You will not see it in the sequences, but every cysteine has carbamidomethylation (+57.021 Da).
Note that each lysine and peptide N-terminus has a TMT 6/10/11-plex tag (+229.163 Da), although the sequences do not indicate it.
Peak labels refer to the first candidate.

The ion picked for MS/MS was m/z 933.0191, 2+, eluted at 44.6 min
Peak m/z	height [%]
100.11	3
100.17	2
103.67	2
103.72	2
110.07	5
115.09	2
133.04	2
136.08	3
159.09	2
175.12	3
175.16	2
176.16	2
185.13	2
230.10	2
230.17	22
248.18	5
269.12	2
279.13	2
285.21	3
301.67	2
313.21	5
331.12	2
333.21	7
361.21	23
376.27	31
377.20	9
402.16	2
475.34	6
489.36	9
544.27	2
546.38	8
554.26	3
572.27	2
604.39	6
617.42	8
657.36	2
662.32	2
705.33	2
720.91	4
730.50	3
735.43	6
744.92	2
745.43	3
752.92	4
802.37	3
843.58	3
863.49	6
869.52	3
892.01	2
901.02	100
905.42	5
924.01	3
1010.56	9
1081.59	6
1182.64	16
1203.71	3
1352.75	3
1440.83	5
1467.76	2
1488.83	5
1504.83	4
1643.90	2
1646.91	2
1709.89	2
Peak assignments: 376.27 y1, 475.34 y2, 546.38 y3, 617.42 y4, 730.50 y5, 843.58 y6, 1203.71 y10, 1488.83 y13, 744.92 y13²⁺, 377.20 b1, 662.32 b4, 901.02 precursor-CH4SO²⁺, 924.01 precursor-H2O²⁺, 230.17 cleaved tag
Suggested sequence: M[Oxidation]PGMSGSELLAAVK
Estimated probability: 55%
Runners-up: MPGM[Oxidation]SGSELLAAVK, 45%
Measured neutral mass: 1864.024 Da

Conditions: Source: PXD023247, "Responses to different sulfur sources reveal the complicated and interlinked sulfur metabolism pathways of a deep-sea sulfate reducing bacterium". The material is from Oceanidesulfovibrio marinus. Proteins were cut into peptides with trypsin. Acquired on Q Exactive Plus with HCD.